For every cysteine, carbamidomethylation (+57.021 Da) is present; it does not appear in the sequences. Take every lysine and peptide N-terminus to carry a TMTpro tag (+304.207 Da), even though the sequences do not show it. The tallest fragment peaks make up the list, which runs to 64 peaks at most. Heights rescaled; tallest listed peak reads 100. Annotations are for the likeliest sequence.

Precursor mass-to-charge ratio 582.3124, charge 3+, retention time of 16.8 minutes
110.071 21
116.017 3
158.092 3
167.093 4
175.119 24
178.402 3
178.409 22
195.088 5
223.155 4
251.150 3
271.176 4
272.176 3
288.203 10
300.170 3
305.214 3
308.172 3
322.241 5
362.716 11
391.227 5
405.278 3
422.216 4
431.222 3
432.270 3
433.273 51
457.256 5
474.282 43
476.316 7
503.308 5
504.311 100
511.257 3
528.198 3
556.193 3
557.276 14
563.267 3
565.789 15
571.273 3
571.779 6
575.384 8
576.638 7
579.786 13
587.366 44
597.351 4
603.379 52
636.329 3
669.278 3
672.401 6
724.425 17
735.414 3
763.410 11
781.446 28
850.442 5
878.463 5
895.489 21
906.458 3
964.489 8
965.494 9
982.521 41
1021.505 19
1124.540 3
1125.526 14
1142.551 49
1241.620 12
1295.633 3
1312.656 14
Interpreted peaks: 175.119 (y1 +R) | 288.203 (y2 +L) | 474.282 (y3 +W) | 587.366 (y4 +I) | 724.425 (y5 +H) | 362.716 (y5++) | 781.446 (y6 +G) | 391.227 (y6++) | 895.489 (y7 +N) | 982.521 (y8 +S) | 1142.551 (y9 +C) | 571.779 (y9++) | 1241.620 (y10 +V) | 1312.656 (y11 +A) | 433.273 (b1 +Q) | 504.311 (b2 +A) | 603.379 (b3 +V) | 763.410 (b4 +C) | 850.442 (b5 +S) | 964.489 (b6 +N) | 1021.505 (b7 +G) | 579.786 (b8++ +H) | 636.329 (b9++ +I) | 158.092 (y1-NH3) | 271.176 (y2-NH3) | 457.256 (y3-NH3) | 878.463 (y7-NH3) | 965.494 (y8-NH3) | 1124.540 (y9-H2O) | 1125.526 (y9-NH3) | 563.267 (y9-NH3++) | 1295.633 (y11-NH3) | 571.273 (b8-NH3++) | 405.278 (a1) | 476.316 (a2) | 575.384 (a3) | 735.414 (a4) | 576.638 (parent-NH3+++) | 167.093 (internal GH-CO) | 195.088 (internal GH) | 223.155 (internal HI-CO) | 251.150 (internal HI) | 272.176 (internal IW-CO) | 300.170 (internal IW) | 308.172 (internal GHI) | 422.216 (internal NGHI) | 110.071 (imm. H) | 305.214 (whole tag)
Proposed peptide: QAVCSNGHIWLR (confidence 99%)
Modifications: only the fixed ones | Chemical formula: C70[13C]7H122N22[15N]2O20S | Calculated monoisotopic mass: 1743.9163 Da | Error: -0.6 ppm | Matched intensity: 88% | Bond coverage: 11 of 11 | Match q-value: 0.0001 | Order not shown by the fragments: none

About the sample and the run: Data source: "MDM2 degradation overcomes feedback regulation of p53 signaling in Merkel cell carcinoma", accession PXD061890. The sample comes from Homo sapiens. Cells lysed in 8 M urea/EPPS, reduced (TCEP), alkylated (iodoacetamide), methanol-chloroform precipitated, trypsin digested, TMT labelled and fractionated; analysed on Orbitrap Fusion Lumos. The peptides come from proteins digested with trypsin. Mass spectrometer: Orbitrap Fusion Lumos. Fragmentation method: HCD.